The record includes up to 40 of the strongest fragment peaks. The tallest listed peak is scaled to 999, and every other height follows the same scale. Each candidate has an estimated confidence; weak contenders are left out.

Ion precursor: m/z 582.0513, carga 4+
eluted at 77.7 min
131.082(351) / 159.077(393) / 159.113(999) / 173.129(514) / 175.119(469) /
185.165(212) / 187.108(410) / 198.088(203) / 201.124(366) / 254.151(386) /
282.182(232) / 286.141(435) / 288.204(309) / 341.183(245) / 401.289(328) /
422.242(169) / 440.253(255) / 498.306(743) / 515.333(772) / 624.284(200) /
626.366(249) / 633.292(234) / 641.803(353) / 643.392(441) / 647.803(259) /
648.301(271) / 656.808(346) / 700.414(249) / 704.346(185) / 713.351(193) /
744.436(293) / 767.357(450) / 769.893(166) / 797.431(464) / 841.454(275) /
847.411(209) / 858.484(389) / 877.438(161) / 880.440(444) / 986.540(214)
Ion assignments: 175.119 y1, 288.204 y2, 401.289 y3, 515.333 y4, 643.392 y5, 744.436 y6, 858.484 y7, 986.540 y8, 159.077 b2, 767.357 b8, 880.440 b9, 498.306 y4-NH3, 626.366 y5-NH3, 841.454 y7-NH3, 254.151 b3-H2O, 341.183 b4-H2O, 440.253 b5-H2O, 131.082 a2, 159.113 int. SV-CO, 173.129 int. SI-CO, 187.108 int. SV, 201.124 int. SI
Candidates:
#1 ASISVLGDILGSAMQNTQNLLR and an aluminium ion in place of three protons (+23.958 Da), position not fixed by the fragments, probable
Measured neutral mass: 2324.176 Da

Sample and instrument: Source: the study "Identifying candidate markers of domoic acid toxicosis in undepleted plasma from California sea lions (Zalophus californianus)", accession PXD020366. The biological source of the sample is Zalophus californianus. Experimental condition: material: plasma, undepleted. The digesting enzyme was trypsin. Mass spectrometer: Orbitrap Fusion Lumos.